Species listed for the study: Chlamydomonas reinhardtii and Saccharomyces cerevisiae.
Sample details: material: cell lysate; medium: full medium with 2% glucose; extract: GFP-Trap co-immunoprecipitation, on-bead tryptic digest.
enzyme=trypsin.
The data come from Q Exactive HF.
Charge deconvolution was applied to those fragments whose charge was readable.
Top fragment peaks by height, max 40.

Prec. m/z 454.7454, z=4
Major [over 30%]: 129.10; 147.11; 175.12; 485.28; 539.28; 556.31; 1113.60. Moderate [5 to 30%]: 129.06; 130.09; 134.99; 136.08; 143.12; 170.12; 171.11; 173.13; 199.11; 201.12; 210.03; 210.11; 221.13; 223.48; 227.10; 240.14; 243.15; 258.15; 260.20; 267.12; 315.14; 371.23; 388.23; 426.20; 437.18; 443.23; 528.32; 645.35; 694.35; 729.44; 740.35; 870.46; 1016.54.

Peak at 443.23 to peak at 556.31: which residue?
With a residue mass of 113.08, leucine or isoleucine (L/I) matches the gap of 113.08.

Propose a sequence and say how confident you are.
KEANLFPEQQNKEIK
Confidence in the match: 99%

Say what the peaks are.
* 129.10 = y1-H2O+
* 130.09 = y1-NH3+
* 147.11 = y1+
* 199.11 = PE-CO internal
* 227.10 = PE internal
* 240.14 = b2-H2O+
* 243.15 = NK internal
* 258.15 = b2+
* 260.20 = y2+
* 371.23 = y3-H2O+
* 426.20 = b4-NH3+
* 443.23 = b4+
* 528.32 = a5+
* 539.28 = b5-NH3+
* 556.31 = b5+
* 870.46 = y7-NH3+
* 1016.54 = y8+
* 1113.60 = y9+

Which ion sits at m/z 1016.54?
Ion y8+ is the peak at m/z 1016.54: the last 8 residues (EQQNKEIK), charge 1+.

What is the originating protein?
Large ribosomal subunit protein eL6A (RPL6A, Q02326, Saccharomyces cerevisiae), residues 117 to 131.

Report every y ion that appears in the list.
y1, y2, y8 and y9.

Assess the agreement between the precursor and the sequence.
The error is -0.1 ppm relative to the theoretical m/z of 454.7454.